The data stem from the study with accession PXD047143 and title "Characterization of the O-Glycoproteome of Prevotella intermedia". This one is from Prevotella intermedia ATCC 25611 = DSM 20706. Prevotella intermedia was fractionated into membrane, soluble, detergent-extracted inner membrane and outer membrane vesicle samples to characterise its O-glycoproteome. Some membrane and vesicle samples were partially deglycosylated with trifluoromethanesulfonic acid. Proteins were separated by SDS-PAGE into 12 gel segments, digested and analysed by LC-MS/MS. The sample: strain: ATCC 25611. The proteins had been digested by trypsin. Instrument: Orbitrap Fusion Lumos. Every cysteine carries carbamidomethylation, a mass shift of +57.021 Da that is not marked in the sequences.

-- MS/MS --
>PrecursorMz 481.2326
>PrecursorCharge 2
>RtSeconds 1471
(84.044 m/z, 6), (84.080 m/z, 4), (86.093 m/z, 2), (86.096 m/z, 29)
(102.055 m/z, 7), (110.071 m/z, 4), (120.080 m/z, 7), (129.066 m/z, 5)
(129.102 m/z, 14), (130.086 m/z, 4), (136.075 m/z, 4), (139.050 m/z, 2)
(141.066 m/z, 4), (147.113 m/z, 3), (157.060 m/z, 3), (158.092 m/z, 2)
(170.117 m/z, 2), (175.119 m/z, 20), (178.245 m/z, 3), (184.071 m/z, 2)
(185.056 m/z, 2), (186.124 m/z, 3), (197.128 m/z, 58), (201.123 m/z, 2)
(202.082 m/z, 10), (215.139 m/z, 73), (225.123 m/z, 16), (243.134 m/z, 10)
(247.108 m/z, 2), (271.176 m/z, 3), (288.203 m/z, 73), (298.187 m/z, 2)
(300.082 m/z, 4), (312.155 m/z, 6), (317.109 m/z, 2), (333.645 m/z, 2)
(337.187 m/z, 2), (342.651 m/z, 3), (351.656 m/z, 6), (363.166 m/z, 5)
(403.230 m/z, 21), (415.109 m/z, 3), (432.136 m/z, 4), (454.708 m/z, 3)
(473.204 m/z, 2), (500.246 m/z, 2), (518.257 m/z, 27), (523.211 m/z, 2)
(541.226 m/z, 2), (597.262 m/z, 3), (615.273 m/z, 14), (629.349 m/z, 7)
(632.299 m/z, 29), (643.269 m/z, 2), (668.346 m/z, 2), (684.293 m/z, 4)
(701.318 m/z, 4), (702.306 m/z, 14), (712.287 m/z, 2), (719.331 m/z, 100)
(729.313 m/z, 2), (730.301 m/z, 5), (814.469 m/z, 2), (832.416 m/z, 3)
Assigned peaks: 175.119: y1 +R; 288.203: y2 +L; 403.230: y3 +D; 518.257: y4 +D; 632.299: y5 +N; 719.331: y6 +S; 832.416: y7 +L; 243.134: b2 +EL; 158.092: y1-NH3; 271.176: y2-NH3; 500.246: y4-H2O; 615.273: y5-NH3; 701.318: y6-H2O; 702.306: y6-NH3; 351.656: y6-NH3^2+; 225.123: b2-H2O; 312.155: b3-H2O; 541.226: b5-H2O; 102.055: a1; 215.139: a2; 184.071: internal-SN-H2O; 201.123: internal-LS; 202.082: internal-SN; 317.109: internal-SND; 432.136: internal-SNDD; 84.044: immonium E-H2O; 86.096: immonium L/I
Proposed peptide: ELSNDDLR (0.99)
Chemical formula: C38H64N12O17
Share of listed intensity explained: 72%
Source protein: Protein translocase subunit SecA (secA, A0A0T7APW0)
Residues: 38-45
Organism: Prevotella intermedia
Order taken from the database: none